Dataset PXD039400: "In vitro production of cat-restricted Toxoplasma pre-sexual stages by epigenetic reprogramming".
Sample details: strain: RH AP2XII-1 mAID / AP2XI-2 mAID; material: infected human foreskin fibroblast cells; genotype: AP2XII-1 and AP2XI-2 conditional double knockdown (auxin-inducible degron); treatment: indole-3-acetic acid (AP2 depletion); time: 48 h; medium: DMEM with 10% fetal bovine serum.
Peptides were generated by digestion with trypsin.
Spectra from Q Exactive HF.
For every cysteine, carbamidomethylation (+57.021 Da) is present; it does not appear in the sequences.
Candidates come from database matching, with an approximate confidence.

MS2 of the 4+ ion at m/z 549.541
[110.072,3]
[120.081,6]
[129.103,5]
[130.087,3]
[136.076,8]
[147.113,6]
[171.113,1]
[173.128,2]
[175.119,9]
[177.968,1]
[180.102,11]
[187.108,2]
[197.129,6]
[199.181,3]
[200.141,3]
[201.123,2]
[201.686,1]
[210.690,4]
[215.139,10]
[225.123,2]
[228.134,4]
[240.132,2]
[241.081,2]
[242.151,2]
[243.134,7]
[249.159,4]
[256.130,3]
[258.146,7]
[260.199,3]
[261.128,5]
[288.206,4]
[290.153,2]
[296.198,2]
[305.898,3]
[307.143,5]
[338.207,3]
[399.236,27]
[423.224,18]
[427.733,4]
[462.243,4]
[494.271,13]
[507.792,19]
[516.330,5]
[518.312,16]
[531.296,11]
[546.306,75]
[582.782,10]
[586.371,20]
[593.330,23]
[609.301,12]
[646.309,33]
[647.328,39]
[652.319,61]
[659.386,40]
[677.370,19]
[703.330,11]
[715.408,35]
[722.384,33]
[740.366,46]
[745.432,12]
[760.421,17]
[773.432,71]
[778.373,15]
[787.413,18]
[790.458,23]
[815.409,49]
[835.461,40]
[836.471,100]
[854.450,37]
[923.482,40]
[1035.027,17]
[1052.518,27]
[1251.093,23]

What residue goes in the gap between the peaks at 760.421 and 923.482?
It works out to 163.061, which fits tyrosine (Y) (residue mass 163.063).

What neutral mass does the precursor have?
From (m/z − 1.00728) × 4 we get 2194.135 Da.

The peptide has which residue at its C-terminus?
It is lysine (K).

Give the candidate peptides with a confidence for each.
RLEFLNIQEEYIKDEQK [0.99]

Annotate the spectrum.
120.081 [imm. F], 129.103 [y1-H2O], 130.087 [y1-NH3], 136.076 [imm. Y], 147.113 [y1], 258.146 [y2-NH3], 399.236 [b3], 462.243 [y7++], 507.792 [b8++], 518.312 [a4], 546.306 [b4], 582.782 [y9-NH3++], 646.309 [y10-H2O++], 647.328 [y5], 659.386 [b5], 745.432 [a6], 760.421 [y6], 773.432 [b6], 923.482 [y7], 1052.518 [y8]

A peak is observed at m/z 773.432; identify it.
That peak, m/z 773.432, is b6: the first 6 residues (RLEFLN), charge 1+.

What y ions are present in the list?
y1, y5, y6, y7 and y8.

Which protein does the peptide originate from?
26S protease regulatory subunit 6b, putative (BN1205_025560, A0A0F7V0E9, Toxoplasma gondii), residues 40 to 56 (shared; other genes: 1).

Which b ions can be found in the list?
b3, b4, b5, b6 and b8.